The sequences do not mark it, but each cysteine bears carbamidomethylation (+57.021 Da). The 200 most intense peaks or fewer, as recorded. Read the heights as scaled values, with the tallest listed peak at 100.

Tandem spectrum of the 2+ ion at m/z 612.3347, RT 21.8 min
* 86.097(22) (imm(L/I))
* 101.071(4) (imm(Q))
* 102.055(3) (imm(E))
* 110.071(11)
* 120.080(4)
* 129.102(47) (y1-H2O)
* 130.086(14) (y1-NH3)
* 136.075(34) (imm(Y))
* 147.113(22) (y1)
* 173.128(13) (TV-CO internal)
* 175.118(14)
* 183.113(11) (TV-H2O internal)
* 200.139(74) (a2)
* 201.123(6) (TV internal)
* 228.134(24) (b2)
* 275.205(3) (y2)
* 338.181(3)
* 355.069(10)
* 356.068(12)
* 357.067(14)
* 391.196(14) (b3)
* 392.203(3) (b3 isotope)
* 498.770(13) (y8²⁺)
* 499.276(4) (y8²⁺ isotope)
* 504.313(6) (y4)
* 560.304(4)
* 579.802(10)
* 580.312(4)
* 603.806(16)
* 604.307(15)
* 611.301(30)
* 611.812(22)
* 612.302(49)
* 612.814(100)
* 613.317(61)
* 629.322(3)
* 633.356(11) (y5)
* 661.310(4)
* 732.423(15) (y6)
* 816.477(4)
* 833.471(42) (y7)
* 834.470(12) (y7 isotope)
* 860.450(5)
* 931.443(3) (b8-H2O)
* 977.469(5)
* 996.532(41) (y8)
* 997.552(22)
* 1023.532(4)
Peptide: NLYTVETQKK
ID confidence: confident
Other possibilities: none
Mods: none | Elemental formula: C54H90N14O18 | Precursor error: -0.7 ppm | Matched intensity: 51% | Bond coverage: 7 of 9 | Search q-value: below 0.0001 | Measured neutral mass: 1222.655 Da

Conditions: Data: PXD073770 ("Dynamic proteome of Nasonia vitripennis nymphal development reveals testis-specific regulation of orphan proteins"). Sample source (organism): Nasonia vitripennis. Enzyme used for proteolysis: trypsin. The mass spectrometer was Q Exactive HF.